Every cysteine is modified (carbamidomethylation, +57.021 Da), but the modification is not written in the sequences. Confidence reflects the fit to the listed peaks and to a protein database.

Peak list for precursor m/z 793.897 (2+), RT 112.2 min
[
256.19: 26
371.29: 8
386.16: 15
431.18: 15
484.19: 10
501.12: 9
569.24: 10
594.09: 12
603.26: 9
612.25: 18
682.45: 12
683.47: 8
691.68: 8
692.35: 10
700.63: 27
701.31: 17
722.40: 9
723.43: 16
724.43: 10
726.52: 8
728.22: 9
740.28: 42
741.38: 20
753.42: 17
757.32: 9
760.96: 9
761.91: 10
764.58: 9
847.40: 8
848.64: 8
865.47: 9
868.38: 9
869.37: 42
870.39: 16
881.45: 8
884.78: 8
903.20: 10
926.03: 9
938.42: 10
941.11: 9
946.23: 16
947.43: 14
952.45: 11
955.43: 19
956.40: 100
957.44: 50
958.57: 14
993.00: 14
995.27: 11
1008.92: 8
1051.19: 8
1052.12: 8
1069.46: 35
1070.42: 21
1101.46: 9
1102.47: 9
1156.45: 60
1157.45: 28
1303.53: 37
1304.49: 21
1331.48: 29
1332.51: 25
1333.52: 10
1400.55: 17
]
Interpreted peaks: 484.19 = y(4) | 612.25 = y(5) | 740.28 = y(6) | 869.37 = y(7) | 956.40 = y(8) | 1069.46 = y(9) | 1156.45 = y(10) | 1303.53 = y(11) | 1400.55 = y(12) | 431.18 = b(3) | 847.40 = b(7) | 1331.48 = b(11) | 938.42 = y(8)-H2O | 603.26 = a(5) | 256.19 = y(2) or a(2) | 741.38 = y(6) M+1 | 870.39 = y(7) M+1 | 957.44 = y(8) M+1 | 1070.42 = y(9) M+1 | 1157.45 = y(10) M+1 | 1304.49 = y(11) M+1 | 1332.51 = b(11) M+1
Match: WPFSLSEQQLDAR(+10.01) (almost certain, 99%)
Formula: C65[13C]6H105N15[15N]4O22 | Calculated mass: 1585.7764 Da | Share of listed intensity explained: 58% | Backbone bonds with an ion: 10 of 12 | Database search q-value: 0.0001 | Species: Homo sapiens | Order taken from the database: L10-D11, A12-R13

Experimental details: The sample analysed here came from Homo sapiens. Recorded for this sample: strain: RPE-1; material: cell lysate; extract: GFP nanotrap immunoprecipitation; silac channels: GFP (light), GFP-SNX3 (medium), GFP-SNX12 (heavy). Proteins were proteolysed with trypsin. Instrument: LTQ Orbitrap Velos, CID. The fragment scans are low resolution (about ±0.5 m/z).